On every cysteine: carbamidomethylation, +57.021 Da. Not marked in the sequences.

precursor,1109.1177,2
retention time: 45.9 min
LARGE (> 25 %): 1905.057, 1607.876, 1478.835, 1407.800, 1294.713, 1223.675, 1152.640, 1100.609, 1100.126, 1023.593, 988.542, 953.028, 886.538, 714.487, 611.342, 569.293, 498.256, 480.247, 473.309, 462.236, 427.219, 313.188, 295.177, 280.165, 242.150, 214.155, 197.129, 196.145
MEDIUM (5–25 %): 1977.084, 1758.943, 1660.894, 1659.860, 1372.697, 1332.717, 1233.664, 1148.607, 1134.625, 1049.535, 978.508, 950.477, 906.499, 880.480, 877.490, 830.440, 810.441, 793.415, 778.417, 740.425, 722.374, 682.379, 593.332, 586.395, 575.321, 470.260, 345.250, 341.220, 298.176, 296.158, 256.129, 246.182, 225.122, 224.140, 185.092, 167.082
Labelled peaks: 167.082 -> internal-PS-H2O; 185.092 -> internal-PS; 214.155 -> a(2); 224.140 -> b(2)-H2O; 225.122 -> b(2)-NH3; 242.150 -> b(2); 246.182 -> y(2); 256.129 -> internal-APS; 280.165 -> internal-PSL-H2O; 295.177 -> b(3)-H2O; 296.158 -> b(3)-NH3; 298.176 -> internal-PSL; 313.188 -> b(3); 341.220 -> internal-IQV; 345.250 -> y(3); 427.219 -> internal-PSLE; 473.309 -> y(4); 480.247 -> b(5)-NH3; 498.256 -> internal-PSLEA; 586.395 -> y(5); 593.332 -> b(6)-NH3; 611.342 -> internal-PSLEAI; 714.487 -> y(6); 722.374 -> b(7)-NH3; 793.415 -> b(8)-NH3; 810.441 -> b(8); 886.538 -> y(8); 906.499 -> b(9)-NH3; 953.028 -> y(18)++; 988.542 -> y(19)++; 1023.593 -> y(9); 1100.609 -> precursor-NH3++; 1134.625 -> y(10)-H2O; 1152.640 -> y(10); 1223.675 -> y(11); 1294.713 -> y(12); 1407.800 -> y(13); 1478.835 -> y(14); 1607.876 -> y(15); 1905.057 -> y(18)
Possible peptides:
1. QIAPSLEAIAAEHGDKIQVVK: 0.99
Modified residues: none | Precursor mass error: +2.0 ppm | Source protein: Thioredoxin (trxA, A0ABY6I993) | Precursor neutral mass: 2216.221 Da | Residues whose order the peaks leave open: Q1-I2, P4-L6, G14-D15, V20-K21

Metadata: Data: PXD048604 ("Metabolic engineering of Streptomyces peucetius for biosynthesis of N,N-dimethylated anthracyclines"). The sample was prepared from Streptomyces peucetius subsp. caesius. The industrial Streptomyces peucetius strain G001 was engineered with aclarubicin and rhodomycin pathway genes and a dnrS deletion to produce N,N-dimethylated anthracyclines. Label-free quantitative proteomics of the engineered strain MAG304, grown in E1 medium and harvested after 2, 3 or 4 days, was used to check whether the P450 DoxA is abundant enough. Proteins were subjected to digestion with trypsin. For these measurements the instrument was Q Exactive HF and fragmentation was done by HCD.